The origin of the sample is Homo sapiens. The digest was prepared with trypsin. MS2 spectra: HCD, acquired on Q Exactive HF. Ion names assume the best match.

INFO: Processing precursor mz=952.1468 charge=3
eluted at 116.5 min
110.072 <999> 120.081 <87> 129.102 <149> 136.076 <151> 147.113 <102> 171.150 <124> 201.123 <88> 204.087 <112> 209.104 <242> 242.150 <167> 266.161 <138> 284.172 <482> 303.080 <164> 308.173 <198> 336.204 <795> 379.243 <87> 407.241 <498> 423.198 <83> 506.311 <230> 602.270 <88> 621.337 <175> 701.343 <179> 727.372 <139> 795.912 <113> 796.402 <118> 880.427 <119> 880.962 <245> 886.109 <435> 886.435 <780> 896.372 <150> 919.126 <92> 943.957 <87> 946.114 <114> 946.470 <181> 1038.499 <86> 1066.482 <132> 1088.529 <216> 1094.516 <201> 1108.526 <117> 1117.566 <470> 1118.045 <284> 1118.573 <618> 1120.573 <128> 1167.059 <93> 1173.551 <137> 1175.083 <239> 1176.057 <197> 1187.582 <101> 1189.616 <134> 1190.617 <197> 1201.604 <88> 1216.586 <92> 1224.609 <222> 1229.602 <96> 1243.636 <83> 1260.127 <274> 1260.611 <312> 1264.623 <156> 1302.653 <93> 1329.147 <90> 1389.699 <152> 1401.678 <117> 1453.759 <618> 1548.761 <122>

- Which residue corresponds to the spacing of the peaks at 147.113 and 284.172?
  The gap comes to 137.059. The residue that fits is histidine (H), residue mass 137.059.

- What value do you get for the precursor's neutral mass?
  It is 2853.419 Da, since (m/z − 1.00728) × 3 gives that value.

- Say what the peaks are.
  y1 +K at 147.113, y2 +H at 284.172, y11 at 1243.636, y13 +PL at 1453.759, y13^2 at 727.372, y14^2 +H at 795.912, y16^2 +GI at 880.962, y21^2 at 1117.566, y22^2 +D at 1175.083, y23^2 +V at 1224.609, y24^2 +A at 1260.127, y26^3 +VH at 919.126, b3 +VVH at 336.204, b4 +A at 407.241, b5 +V at 506.311, b6 +D at 621.337, b11 at 1094.516, b13 +GI at 1264.623, b14 +H at 1401.678, b14^2 at 701.343, b22^2 at 1108.526, b24^2 +EL at 1229.602, y1-H2O at 129.102, y2-H2O at 266.161, y3-H2O at 379.243, a2 at 171.150, precursor-NH3^3 at 946.470, int. LS at 201.123, int. HA at 209.104, int. VHA at 308.173, int. HAVD at 423.198, imm(H) at 110.072

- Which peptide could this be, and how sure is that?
  1) VVHAVDGTAEN[+0.9840]GIHPLSSSEVDELIHK	0.95